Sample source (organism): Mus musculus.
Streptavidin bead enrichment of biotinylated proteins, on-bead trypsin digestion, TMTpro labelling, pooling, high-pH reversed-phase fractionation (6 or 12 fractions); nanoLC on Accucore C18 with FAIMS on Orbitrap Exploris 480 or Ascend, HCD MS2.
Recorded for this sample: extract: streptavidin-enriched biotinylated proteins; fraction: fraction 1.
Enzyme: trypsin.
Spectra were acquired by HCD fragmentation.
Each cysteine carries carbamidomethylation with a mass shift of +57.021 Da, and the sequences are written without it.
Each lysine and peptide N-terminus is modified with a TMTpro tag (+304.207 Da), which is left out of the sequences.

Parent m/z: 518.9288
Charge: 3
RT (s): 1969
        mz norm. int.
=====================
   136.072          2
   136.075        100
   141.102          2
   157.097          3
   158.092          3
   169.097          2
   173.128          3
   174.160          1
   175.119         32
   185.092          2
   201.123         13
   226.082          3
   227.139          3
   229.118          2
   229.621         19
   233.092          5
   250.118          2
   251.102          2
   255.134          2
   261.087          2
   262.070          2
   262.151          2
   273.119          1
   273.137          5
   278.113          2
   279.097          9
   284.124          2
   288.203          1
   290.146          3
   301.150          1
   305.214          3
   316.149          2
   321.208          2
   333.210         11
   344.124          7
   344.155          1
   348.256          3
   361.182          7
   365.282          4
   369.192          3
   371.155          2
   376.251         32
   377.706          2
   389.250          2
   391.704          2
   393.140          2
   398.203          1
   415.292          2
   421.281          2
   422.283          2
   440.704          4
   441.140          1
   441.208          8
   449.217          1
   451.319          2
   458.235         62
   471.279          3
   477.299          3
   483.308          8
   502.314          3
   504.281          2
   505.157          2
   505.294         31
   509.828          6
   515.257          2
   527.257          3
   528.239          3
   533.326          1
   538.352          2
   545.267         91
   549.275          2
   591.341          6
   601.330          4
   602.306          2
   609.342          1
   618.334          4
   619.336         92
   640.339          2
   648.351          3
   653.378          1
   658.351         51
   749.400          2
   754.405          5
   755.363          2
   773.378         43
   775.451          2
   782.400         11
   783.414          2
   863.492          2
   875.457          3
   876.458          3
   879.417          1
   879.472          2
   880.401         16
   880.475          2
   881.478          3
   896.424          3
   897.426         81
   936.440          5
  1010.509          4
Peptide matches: {"AENYDISPADR": "near certain, 99%"}
Molecular formula: C60[13C]7H104N16[15N]2O24 | Calculated monoisotopic mass: 1553.7646 Da | Intensity explained: 85% | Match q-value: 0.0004 | From protein: Ubiquitin-like modifier-activating enzyme 1 (Uba1, Q02053) | Order taken from the database: none
Peak labels:
136.075 imm Y
141.102 internal PA-CO
157.097 internal SP-CO
158.092 y1-NH3
169.097 internal PA
173.128 internal IS-CO
175.119 y1
185.092 internal SP
201.123 internal IS
229.118 internal DI
229.621 y4²⁺
250.118 internal NY-CO
251.102 internal YD-CO
273.119 y2-NH3
273.137 y5²⁺
278.113 internal NY
279.097 internal YD
284.124 internal PAD
290.146 y2
305.214 cleaved tag
316.149 internal DIS
344.155 y3-NH3
348.256 a1
361.182 y3
371.155 internal SPAD
376.251 b1
393.140 internal NYD
441.208 y4-NH3
458.235 y4
477.299 a2
505.294 b2
527.257 y5-H2O
528.239 y5-NH3
545.267 y5
591.341 a3
601.330 b3-H2O
602.306 b3-NH3
619.336 b3
640.339 y6-H2O
658.351 y6
754.405 a4
755.363 y7-H2O
773.378 y7
782.400 b4
879.417 b5-H2O
880.401 b5-NH3
897.426 b5
936.440 y8
1010.509 b6